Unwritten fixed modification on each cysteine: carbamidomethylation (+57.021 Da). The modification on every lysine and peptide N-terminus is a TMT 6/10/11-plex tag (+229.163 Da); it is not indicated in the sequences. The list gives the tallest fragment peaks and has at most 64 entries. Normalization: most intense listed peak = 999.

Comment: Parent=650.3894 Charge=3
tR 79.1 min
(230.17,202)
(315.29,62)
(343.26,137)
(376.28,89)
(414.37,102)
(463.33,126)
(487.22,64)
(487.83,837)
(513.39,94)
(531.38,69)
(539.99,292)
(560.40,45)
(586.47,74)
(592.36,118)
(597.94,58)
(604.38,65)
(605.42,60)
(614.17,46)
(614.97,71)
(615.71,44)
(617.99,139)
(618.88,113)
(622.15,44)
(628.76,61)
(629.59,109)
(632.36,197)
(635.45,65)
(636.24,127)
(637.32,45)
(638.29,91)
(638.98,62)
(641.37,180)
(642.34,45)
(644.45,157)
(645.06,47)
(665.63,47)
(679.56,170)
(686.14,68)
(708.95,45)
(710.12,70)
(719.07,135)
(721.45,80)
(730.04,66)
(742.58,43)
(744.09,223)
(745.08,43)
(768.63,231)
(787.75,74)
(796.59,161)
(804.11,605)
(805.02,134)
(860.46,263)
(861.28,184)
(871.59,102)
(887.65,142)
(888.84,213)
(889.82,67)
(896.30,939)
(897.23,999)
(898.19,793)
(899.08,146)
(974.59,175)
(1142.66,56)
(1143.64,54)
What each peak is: 376.28 [y1], 463.33 [y2], 592.36 [y3], 721.45 [y4], 539.99 [y5^2], 604.38 [y6^2], 719.07 [y8^2], 768.63 [y9^2], 804.11 [y10^2], 343.26 [b1], 414.37 [b2], 513.39 [b3], 641.37 [b4], 742.58 [b5], 871.59 [b6], 614.97 [b7^2], 679.56 [b8^2], 744.09 [b9^2], 787.75 [b10^2], 315.29 [a1], 644.45 [prec-H2O^3], 642.34 [b4 iso1]
Possible sequences: {"IAVQTEKEESK": "very high, 99%"}
Modified residues: only the fixed ones; Formula: C77[13C]12H152N17[15N]3O27; Precursor mass error: +0.7 ppm; Matched intensity: 31%; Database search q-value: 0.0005; Organism: Homo sapiens; Observed mass: 1948.146 Da; Residues the ladder does not order: none

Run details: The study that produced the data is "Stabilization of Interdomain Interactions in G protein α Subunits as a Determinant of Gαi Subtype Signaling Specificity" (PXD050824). Species: Homo sapiens. Proteins were proteolysed with trypsin. The instrument in this experiment was Orbitrap Fusion; ions were fragmented by CID. The fragment scans are low resolution (about ±0.5 m/z).